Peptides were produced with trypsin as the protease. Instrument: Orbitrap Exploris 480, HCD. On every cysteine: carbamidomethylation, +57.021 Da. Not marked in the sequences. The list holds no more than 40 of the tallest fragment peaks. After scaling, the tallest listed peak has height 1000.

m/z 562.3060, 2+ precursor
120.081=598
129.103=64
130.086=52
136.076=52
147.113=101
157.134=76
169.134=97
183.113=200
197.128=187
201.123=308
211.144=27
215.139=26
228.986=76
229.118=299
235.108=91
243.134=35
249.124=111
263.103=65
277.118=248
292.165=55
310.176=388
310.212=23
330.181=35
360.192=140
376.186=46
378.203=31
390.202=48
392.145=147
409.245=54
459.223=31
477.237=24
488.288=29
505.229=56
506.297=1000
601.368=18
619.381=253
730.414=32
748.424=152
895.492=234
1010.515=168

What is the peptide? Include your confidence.
LDFEIPVYK (99%)

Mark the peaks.
m/z 120.081: imm F
m/z 129.103: y1-18
m/z 130.086: y1-17
m/z 136.076: imm Y
m/z 147.113: y1
m/z 169.134: int(PV-28)
m/z 197.128: int(PV)
m/z 201.123: a2
m/z 211.144: int(IP)
m/z 215.139: int(EI-28)
m/z 229.118: b2
m/z 235.108: int(DF-28)
m/z 243.134: int(EI)
m/z 249.124: int(FE-28)
m/z 263.103: int(DF)
m/z 277.118: int(FE)
m/z 292.165: y2-18
m/z 310.176: y2
m/z 310.212: int(IPV)
m/z 360.192: int(PVY)
m/z 376.186: b3
m/z 390.202: int(FEI)
m/z 392.145: int(DFE)
m/z 409.245: y3
m/z 477.237: a4
m/z 488.288: y4-18
m/z 505.229: b4
m/z 506.297: y4
m/z 619.381: y5
m/z 730.414: y6-18
m/z 748.424: y6
m/z 895.492: y7
m/z 1010.515: y8

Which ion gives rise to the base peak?
The peak at m/z 506.297 belongs to y4, i.e. the last 4 residues (PVYK), charge 1+.

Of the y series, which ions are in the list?
y1, y2, y3, y4, y5, y6, y7 and y8.